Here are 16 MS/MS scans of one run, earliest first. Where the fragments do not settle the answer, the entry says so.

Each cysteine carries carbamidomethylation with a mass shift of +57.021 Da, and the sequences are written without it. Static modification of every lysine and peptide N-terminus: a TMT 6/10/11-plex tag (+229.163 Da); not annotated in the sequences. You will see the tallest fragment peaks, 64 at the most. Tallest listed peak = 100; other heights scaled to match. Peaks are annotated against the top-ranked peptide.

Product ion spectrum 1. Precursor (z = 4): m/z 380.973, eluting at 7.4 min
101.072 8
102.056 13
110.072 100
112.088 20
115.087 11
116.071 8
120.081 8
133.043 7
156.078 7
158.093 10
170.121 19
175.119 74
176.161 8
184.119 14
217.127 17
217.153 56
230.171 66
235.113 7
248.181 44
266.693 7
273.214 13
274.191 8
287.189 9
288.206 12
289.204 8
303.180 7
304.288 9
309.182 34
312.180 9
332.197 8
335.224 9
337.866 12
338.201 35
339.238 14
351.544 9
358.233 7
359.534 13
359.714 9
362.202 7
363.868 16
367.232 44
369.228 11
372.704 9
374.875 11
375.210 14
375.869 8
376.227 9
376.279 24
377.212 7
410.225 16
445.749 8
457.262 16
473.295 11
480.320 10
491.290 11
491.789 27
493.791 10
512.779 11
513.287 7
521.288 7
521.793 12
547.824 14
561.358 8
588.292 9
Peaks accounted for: Imm-Q = 101.072, Imm-E = 102.056, Imm-H = 110.072, Imm-R-NH3 = 112.088, b1²⁺ = 184.119, cleaved tag = 230.171, y2²⁺ = 266.693, y3²⁺ = 335.224, a1 = 339.238, b4²⁺ = 362.202, b1 = 367.232, y1 = 376.279, y5²⁺ = 457.262, b2 = 480.320, y6-NH3²⁺ = 512.779, y6²⁺ = 521.288
Top candidate: HLQDEHRK
Match confidence: firm, 99%
Matched intensity: 35%; Order taken from the database: none

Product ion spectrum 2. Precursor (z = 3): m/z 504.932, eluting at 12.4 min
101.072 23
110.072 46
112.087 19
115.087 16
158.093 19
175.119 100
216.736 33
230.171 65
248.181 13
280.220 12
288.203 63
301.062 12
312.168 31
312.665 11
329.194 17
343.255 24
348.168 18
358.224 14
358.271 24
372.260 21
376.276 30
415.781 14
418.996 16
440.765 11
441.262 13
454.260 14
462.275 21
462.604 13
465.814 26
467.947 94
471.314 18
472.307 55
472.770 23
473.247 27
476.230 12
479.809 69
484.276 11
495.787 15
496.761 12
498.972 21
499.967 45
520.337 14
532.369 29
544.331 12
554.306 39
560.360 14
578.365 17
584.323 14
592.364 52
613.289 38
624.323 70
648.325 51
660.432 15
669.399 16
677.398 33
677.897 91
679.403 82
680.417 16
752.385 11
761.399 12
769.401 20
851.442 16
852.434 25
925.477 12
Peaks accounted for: Imm-Q = 101.072, Imm-H = 110.072, Imm-R-NH3 = 112.087, y1-NH3 = 158.093, y1 = 175.119, cleaved tag = 230.171, y5²⁺ = 312.665, b4-CH4SO = 584.323, y5 = 624.323, b4 = 648.325, y6 = 752.385
Top candidate: AAM[+15.9949]ELQPSQHR
Match confidence: good, 90%
Matched intensity: 23%; Order taken from the database: A1-E4, P7-H10

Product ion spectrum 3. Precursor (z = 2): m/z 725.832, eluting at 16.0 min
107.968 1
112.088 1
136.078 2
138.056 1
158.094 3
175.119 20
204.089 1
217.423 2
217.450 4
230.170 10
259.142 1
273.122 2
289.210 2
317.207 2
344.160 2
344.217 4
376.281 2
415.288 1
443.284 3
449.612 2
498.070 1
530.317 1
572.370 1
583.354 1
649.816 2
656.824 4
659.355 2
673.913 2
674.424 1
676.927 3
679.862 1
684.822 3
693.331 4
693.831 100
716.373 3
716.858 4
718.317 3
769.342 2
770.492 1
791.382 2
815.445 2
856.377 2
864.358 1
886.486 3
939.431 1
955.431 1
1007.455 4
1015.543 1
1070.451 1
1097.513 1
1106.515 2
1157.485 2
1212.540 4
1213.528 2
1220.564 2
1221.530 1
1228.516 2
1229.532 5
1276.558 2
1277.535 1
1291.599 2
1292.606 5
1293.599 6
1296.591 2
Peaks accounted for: Imm-R-NH3 = 112.088, Imm-Y = 136.078, y1-NH3 = 158.094, y1 = 175.119, cleaved tag = 230.170, y2-NH3 = 273.122, a1 = 289.210, b1 = 317.207, y3-NH3 = 344.160, p-CH4SO²⁺ = 693.831, b5 = 769.342, y8 = 856.377, b9-CH4SO = 1097.513, b10-CH4SO = 1212.540, b10 = 1276.558
Top candidate: SMM[+15.9949]SSYSAADR
Match confidence: tentative, 50%
Also possible: SM[+15.9949]MSSYSAADR (tentative, 40%)
These differ only in where the modification sits.

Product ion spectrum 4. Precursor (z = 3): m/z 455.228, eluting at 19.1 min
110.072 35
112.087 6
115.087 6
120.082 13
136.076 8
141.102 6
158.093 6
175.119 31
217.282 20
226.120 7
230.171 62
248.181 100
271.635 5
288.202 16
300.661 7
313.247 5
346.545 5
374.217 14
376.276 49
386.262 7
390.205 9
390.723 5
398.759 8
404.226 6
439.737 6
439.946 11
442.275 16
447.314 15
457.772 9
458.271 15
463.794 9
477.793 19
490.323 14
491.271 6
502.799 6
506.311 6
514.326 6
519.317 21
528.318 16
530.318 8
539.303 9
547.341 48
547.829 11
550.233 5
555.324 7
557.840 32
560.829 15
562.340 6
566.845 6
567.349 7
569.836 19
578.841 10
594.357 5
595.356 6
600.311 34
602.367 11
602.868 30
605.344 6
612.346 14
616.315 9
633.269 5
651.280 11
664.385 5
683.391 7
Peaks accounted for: Imm-R-NH3 = 112.087, y1-NH3 = 158.093, y1 = 175.119, cleaved tag = 230.171, y5²⁺ = 300.661, y3 = 374.217, b1 = 390.205, b2 = 550.233, y5 = 600.311, b3-H2O = 633.269, b3 = 651.280
Top candidate: CCTLPEAQR
Match confidence: good, 90%
Matched intensity: 20%; Order taken from the database: P5-E6, A7-Q8

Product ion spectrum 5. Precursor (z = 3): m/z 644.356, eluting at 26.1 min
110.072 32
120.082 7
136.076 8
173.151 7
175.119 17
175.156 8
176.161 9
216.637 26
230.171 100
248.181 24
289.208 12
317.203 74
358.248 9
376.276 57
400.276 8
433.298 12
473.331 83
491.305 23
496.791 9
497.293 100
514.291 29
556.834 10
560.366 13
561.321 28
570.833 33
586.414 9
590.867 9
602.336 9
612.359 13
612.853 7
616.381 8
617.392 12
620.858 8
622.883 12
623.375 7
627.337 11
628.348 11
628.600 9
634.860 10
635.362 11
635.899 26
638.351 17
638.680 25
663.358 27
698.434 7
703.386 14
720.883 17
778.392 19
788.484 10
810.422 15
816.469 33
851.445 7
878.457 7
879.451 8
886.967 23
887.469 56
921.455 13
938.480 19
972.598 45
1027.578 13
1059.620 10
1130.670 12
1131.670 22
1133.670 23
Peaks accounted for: Imm-F = 120.082, Imm-Y = 136.076, cleaved tag = 230.171, b2²⁺ = 358.248, y1 = 376.276, y2 = 491.305, b4²⁺ = 497.293, b5²⁺ = 561.321, b6²⁺ = 634.860, b6²⁺+i = 635.362, p-H2O³⁺ = 638.351, p-NH3³⁺ = 638.680, y4 = 663.358, b8²⁺ = 720.883, b9²⁺ = 778.392, y5 = 810.422, y6-NH3 = 921.455, y6 = 938.480
Top candidate: KQYDQFGDDK
Match confidence: firm, 99%
Matched intensity: 37%; Order taken from the database: K1-Q2, Y3-D4, G7-D8
Probable co-eluting peptide: SPSTTLPK/2 at m/z 644.90, with y2 = 473.331, y3 = 586.414, b4 = 602.336, b5 = 703.386, b6 = 816.469, y7 = 972.598

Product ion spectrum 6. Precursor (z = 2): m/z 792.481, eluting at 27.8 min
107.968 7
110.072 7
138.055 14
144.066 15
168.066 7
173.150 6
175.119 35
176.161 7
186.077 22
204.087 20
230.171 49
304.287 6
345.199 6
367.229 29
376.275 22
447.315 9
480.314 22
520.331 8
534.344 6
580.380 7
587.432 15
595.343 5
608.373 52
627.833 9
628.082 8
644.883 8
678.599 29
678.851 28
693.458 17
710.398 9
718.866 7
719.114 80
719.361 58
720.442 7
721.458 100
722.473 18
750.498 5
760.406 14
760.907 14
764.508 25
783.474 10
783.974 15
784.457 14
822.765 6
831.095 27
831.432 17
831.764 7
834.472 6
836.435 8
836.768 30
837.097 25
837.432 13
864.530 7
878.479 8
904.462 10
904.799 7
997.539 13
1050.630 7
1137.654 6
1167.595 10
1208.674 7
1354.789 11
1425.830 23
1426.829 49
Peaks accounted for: cleaved tag = 230.171, y1 = 376.275, y2 = 447.315, y3 = 534.344, b1 = 587.432, y4 = 720.442, b2 = 750.498, p-H2O²⁺ = 783.474, p-NH3²⁺ = 783.974, y5 = 834.472, b3 = 864.530, y6 = 997.539, b4 = 1050.630, b5 = 1137.654, b6 = 1208.674
Top candidate: KYNWSAK
Match confidence: good, 90%
Matched intensity: 16%; Order taken from the database: none

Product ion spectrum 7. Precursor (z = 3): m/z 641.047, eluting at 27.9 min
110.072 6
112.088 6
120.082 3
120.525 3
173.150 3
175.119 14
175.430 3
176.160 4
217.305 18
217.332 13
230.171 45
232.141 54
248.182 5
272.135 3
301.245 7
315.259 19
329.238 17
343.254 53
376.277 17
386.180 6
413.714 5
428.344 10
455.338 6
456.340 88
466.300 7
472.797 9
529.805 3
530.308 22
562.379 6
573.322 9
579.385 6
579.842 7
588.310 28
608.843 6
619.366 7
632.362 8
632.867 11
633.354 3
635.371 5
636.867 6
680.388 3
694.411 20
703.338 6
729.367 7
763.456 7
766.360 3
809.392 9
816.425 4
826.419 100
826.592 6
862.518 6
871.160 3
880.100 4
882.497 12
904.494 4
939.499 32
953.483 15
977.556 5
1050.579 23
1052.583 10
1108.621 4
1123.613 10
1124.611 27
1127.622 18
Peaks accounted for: cleaved tag = 230.171, y1 = 376.277, b4²⁺ = 472.797, b5²⁺ = 530.308, y3 = 562.379, b6²⁺ = 579.842, p-NH3³⁺ = 635.371, b7²⁺ = 636.867, b8²⁺ = 680.388, y5 = 763.456, y6 = 862.518, y7 = 977.556
Top candidate: KELDDVNSSVK
Match confidence: good, 90%
Matched intensity: 16%; Order taken from the database: K1-D4, S9-V10

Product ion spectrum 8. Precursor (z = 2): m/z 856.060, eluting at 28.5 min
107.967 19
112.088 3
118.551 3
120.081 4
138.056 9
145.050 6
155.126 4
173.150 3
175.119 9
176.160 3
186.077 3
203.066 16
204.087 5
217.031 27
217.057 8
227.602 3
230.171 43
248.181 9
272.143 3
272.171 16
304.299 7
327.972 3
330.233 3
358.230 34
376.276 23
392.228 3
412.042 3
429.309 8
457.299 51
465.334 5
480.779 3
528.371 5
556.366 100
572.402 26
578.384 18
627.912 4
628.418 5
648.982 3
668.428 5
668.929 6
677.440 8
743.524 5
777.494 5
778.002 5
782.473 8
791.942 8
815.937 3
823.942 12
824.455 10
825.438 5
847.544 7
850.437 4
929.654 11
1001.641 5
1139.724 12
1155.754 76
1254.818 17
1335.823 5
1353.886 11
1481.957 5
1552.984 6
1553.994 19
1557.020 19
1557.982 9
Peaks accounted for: cleaved tag = 230.171, a1 = 330.233, b1 = 358.230, y1 = 376.276, a2 = 429.309, b2 = 457.299, y4²⁺ = 465.334, a3 = 528.371, b3 = 556.366, y3 = 572.402, y6²⁺ = 578.384, y7²⁺ = 627.912, y7²⁺+i = 628.418, b8²⁺ = 668.428, y8-NH3²⁺ = 668.929, y8²⁺ = 677.440, b5 = 782.473, p-NH3²⁺ = 847.544, y4 = 929.654, b6 = 1139.724, y6 = 1155.754, y7 = 1254.818, b8 = 1335.823, y8 = 1353.886
Top candidate: QVVPEKPVK
Match confidence: firm, 99%
Matched intensity: 62%; Order taken from the database: P4-E5, P7-V8

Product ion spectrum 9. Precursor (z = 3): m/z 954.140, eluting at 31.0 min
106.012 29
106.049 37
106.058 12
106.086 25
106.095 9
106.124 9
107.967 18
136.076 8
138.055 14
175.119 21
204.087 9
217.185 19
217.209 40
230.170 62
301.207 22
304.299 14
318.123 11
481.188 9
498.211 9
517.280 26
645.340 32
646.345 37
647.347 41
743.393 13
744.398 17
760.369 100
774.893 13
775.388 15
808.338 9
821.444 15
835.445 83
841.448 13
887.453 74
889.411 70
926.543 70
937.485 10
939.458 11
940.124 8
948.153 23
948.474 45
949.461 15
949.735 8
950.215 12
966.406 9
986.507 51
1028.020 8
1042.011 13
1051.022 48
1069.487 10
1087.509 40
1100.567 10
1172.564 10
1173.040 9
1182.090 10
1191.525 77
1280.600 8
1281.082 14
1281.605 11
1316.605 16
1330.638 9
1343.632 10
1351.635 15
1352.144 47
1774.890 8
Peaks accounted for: Imm-Y = 136.076, y1 = 175.119, cleaved tag = 230.170, b1 = 301.207, y2-NH3 = 318.123, y3-NH3 = 481.188, y3 = 498.211, b3 = 517.280, b4 = 645.340, b5 = 760.369, y10²⁺ = 774.893, y10²⁺+i = 775.388, y5 = 808.338, b11²⁺ = 835.445, y12²⁺ = 887.453, b6 = 889.411, p-NH3³⁺ = 948.474, y7 = 966.406, y14²⁺ = 986.507, y15-H2O²⁺ = 1042.011, y15²⁺ = 1051.022, b8-H2O = 1069.487, b8 = 1087.509, b16²⁺ = 1100.567, y17²⁺ = 1172.564, b17²⁺ = 1182.090, y9 = 1191.525, y19²⁺ = 1280.600, b19²⁺ = 1343.632
Top candidate: ASEQDEPTPQKPQSAFYYCR
Match confidence: firm, 99%
Matched intensity: 58%; Order taken from the database: S2-E3, P7-T8, P9-Q10, P12-Q13, S14-A15, Y18-C19

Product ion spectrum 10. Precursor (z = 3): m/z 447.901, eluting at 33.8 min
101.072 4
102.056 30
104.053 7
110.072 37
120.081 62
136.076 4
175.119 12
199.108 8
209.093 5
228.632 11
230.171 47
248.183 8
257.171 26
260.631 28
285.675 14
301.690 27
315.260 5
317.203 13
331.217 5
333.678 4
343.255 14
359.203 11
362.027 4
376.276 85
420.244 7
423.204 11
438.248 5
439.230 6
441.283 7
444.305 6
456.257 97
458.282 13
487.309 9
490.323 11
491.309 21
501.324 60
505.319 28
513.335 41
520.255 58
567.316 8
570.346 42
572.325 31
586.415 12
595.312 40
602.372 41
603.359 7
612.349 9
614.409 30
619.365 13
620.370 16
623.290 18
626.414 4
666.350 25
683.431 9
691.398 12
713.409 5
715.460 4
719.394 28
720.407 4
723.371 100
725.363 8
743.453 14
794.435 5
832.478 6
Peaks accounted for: Imm-M = 104.053, Imm-F = 120.081, y1 = 175.119, y4-CH4SO²⁺ = 228.632, cleaved tag = 230.171, y4²⁺ = 260.631, b1 = 317.203, y3-CH4SO = 359.203, a2 = 420.244, y3 = 423.204, y4-CH4SO = 456.257, y4 = 520.255, a3 = 567.316, b3 = 595.312, y6-CH4SO = 612.349, b4 = 666.350, b5 = 723.371
Top candidate: SMFAGVPTM[+15.9949]R
Match confidence: firm, 99%
Matched intensity: 41%; Order taken from the database: M2-F3, T8-M9

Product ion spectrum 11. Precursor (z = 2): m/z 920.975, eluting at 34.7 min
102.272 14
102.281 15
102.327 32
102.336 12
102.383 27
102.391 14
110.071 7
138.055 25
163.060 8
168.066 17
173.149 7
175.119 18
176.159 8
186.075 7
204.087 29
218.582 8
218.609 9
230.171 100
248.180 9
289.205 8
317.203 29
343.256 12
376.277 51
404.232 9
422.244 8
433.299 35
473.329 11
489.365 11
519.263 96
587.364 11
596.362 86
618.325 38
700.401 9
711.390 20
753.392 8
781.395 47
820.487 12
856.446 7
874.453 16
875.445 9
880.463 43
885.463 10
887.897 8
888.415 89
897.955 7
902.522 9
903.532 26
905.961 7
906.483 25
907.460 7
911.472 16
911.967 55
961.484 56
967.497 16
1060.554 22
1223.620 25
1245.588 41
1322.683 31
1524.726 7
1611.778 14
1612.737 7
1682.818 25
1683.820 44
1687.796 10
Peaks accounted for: cleaved tag = 230.171, a1 = 289.205, b1 = 317.203, y1 = 376.277, b2 = 404.232, y2 = 433.299, b3 = 519.263, y3 = 596.362, b4 = 618.325, y4 = 711.390, b5 = 781.395, y5-H2O = 856.446, y5 = 874.453, b6 = 880.463, p-H2O²⁺ = 911.967, y6 = 961.484, b7 = 967.497, y7 = 1060.554, y8 = 1223.620, b9 = 1245.588, y9 = 1322.683
Top candidate: SSDVYVSYDYGK
Match confidence: firm, 99%
Matched intensity: 55%; Order taken from the database: none

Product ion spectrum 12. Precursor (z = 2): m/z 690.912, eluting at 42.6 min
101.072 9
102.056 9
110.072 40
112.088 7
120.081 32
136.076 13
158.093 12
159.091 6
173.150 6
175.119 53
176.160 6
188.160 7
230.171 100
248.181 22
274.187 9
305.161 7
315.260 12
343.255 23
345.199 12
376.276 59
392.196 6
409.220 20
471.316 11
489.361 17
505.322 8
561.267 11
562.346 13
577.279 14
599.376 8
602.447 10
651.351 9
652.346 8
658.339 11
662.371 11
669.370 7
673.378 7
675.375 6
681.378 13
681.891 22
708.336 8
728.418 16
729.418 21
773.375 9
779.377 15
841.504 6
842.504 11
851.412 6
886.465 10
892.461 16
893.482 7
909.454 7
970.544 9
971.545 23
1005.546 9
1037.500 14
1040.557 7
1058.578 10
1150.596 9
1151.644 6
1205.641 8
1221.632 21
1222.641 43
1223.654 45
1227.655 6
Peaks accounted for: Imm-E = 102.056, Imm-F = 120.081, cleaved tag = 230.171, b1 = 345.199, y1 = 376.276, y2 = 489.361, b3 = 561.267, y3 = 602.447, b4 = 708.336, b5 = 779.377, b6 = 892.461, b7 = 1005.546
Top candidate: DSEFAIIK
Match confidence: firm, 99%
Matched intensity: 30%; Order taken from the database: S2-E3
Probable co-eluting peptide: LQQELESFR/2 at m/z 689.88, with y1 = 175.119, y3 = 409.220, b2 = 471.316, b3 = 599.376, y5 = 651.351, b4 = 728.418, b5 = 841.504, b6 = 970.544

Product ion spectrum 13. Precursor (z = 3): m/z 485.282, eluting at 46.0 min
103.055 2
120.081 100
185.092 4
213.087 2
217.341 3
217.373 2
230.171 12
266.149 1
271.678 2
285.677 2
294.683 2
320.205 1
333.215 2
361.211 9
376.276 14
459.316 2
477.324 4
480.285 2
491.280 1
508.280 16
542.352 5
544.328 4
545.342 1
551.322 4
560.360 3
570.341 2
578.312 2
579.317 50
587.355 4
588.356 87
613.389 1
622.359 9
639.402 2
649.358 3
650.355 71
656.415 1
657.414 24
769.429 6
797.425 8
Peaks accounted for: Imm-F = 120.081, int(SP) = 185.092, cleaved tag = 230.171, y4-H2O²⁺ = 320.205, y1 = 376.276, a3 = 622.359, y4-H2O = 639.402, b3 = 650.355, y4 = 657.414, a4 = 769.429, b4 = 797.425
Top candidate: FLCFSPPK
Match confidence: fair, 65%
Also possible: FLCFPSPK (speculative, 10%); another sequence or form (speculative, 25%)
These differ by one swap of neighbours.

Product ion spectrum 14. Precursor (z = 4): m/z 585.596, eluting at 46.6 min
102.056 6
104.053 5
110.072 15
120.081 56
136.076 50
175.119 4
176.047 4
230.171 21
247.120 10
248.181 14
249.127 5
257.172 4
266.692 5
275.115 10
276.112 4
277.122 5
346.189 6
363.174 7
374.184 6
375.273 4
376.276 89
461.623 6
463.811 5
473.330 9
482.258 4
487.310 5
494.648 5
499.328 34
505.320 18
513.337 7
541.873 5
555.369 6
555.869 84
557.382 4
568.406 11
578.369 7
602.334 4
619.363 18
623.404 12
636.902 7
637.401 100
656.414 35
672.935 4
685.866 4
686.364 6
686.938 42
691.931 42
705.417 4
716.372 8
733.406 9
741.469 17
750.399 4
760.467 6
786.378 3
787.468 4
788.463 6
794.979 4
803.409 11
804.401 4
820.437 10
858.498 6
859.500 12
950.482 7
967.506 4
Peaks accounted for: Imm-E = 102.056, Imm-F = 120.081, Imm-Y = 136.076, cleaved tag = 230.171, y1 = 376.276, b4²⁺ = 463.811, y2-H2O = 487.310, b5²⁺ = 499.328, y2 = 505.320, b6²⁺ = 555.869, int(KPL) = 568.406, y3-NH3 = 602.334, y3 = 619.363, b7²⁺ = 637.401, b8²⁺ = 686.938, y4 = 733.406, b9²⁺ = 760.467, b10-H2O²⁺ = 794.979, y5-NH3 = 803.409, y5 = 820.437, y6-NH3 = 950.482, y6 = 967.506
Top candidate: EKPLALYVFSNNEK
Match confidence: firm, 99%
Matched intensity: 64%; Order taken from the database: E1-L4

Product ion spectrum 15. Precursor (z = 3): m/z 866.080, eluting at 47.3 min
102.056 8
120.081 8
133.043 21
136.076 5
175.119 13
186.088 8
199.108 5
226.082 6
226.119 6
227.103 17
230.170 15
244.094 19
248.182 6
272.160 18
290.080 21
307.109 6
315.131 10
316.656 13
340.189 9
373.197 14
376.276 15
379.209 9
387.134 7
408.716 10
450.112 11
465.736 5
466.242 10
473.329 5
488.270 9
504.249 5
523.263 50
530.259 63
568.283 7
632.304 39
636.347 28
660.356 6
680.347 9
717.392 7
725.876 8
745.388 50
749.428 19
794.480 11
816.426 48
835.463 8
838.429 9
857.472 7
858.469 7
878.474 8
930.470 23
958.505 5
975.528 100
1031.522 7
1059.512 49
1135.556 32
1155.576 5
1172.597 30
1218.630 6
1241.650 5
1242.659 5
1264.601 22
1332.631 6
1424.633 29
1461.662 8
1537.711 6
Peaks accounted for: Imm-E = 102.056, Imm-F = 120.081, Imm-C(cam) = 133.043, y1 = 175.119, int(AN) = 186.088, int(PE-CO) = 199.108, int(NE-H2O) = 226.082, int(PE) = 227.103, cleaved tag = 230.170, int(NE) = 244.094, int(CE) = 290.080, int(ANE) = 315.131, int(PEL) = 340.189, y3 = 379.209, int(ECP) = 387.134, int(CEC) = 450.112, y4 = 466.242, y9²⁺ = 488.270, b2 = 504.249, y5 = 523.263, y10²⁺ = 568.283, b3 = 632.304, y6 = 636.347, a4 = 717.392, b4 = 745.388, y7 = 749.428, b5 = 816.426, y8 = 878.474, b6 = 930.470, y9-NH3 = 958.505, y9 = 975.528, a7 = 1031.522, b7 = 1059.512, y10 = 1135.556, b8-NH3 = 1155.576, b8 = 1172.597, y11 = 1264.601, b9 = 1332.631, y12 = 1424.633, b10 = 1461.662, y13 = 1537.711
Top candidate: CNQIANELCECPELLGSGFR
Match confidence: firm, 99%
Matched intensity: 76%; Order taken from the database: C1-N2, G18-F19

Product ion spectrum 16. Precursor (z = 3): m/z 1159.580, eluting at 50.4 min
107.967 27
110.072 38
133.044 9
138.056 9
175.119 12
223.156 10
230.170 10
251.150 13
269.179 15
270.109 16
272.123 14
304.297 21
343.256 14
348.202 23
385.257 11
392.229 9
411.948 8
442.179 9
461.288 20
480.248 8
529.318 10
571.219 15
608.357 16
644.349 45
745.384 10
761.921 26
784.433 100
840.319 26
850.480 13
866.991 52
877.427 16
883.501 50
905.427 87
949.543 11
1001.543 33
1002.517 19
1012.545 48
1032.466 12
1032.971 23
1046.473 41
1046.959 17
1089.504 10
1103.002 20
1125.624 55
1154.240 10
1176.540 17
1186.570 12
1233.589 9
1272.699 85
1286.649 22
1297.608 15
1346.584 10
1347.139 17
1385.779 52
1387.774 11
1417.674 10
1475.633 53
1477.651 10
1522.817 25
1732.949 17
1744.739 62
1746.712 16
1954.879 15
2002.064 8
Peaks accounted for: Imm-H = 110.072, Imm-C(cam) = 133.044, y1 = 175.119, int(LH-CO) = 223.156, cleaved tag = 230.170, int(LH) = 251.150, int(PGD) = 270.109, int(PSS) = 272.123, b1 = 343.256, int(PLH) = 348.202, y3 = 385.257, int(CPPS) = 442.179, int(PLHL) = 461.288, int(PGDPL) = 480.248, b3 = 529.318, int(PPSCE) = 571.219, int(PLHLF) = 608.357, b4 = 644.349, b5 = 745.384, y13²⁺ = 761.921, y7 = 784.433, y15²⁺ = 866.991, a6 = 877.427, y8 = 883.501, b6 = 905.427, y18²⁺ = 1001.543, y9 = 1012.545, b17²⁺ = 1046.473, b18²⁺ = 1103.002, y10 = 1125.624, b19²⁺ = 1176.540, b9 = 1186.570, y11 = 1272.699, y23²⁺ = 1286.649, b21²⁺ = 1297.608, b10 = 1346.584, b22²⁺ = 1347.139, y12 = 1385.779, b11 = 1475.633, y13 = 1522.817, b14 = 1744.739, b16 = 1954.879, y18 = 2002.064
Top candidate: LGEDTCPPSCEPGDPLHLFLEVPSSQPLR
Match confidence: firm, 99%
Matched intensity: 80%; Order taken from the database: G2-E3, P7-S9, P12-D14, P15-L16, P23-Q26, P27-L28

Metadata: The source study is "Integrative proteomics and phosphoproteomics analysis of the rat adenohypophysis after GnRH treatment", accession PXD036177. The sample derives from Rattus norvegicus. Sample conditions: material: adenohypophysis; multiplexed conditions: negative control and GnRH (gonadorelin) treated. Peptides were generated by digestion with trypsin. Instrument and fragmentation method: Q Exactive HF, HCD.